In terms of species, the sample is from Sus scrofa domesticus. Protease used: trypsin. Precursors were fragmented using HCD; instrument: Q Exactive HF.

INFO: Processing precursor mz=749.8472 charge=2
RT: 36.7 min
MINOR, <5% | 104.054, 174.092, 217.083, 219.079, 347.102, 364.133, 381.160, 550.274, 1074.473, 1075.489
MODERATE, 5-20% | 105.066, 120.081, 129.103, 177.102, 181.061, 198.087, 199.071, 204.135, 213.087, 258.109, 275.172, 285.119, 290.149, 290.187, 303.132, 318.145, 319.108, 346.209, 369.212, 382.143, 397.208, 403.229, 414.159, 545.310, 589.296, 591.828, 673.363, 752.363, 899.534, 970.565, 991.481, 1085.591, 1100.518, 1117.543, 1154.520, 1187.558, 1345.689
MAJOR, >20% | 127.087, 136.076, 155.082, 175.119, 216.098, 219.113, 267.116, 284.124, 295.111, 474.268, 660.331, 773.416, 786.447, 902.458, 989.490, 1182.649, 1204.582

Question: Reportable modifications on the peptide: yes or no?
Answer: No reportable modification.

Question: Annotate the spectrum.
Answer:
ion	m/z
a(2)	267.12
y(9)	989.49
imm. Y	136.08
y(6)	660.33
y(4)	474.27
y(11)	1204.58
y(1)	175.12
y(7)	773.42
b(2)	295.11
y(8)	902.46
int SQ	216.10
y(5)	589.30
y(2)	290.15
y(10)	1117.54
y(10)-NH3	1100.52
int SQ-H2O	198.09
int SE-H2O	199.07
b(3)	382.14
y(3)	403.23
int SQS	303.13
int SQS-H2O	285.12
y(11)-NH3	1187.56
int ADA	258.11
b(3)-H2O	364.13
int SE	217.08
int MS	219.08
imm. M	104.05
y(10)-H2O²⁺	550.27

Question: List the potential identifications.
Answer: YMSQSEIADAIDR
Conf.: confident, 99%

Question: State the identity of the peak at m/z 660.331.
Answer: It is y(6) at m/z 660.331: the last 6 residues (ADAIDR), charge 1+.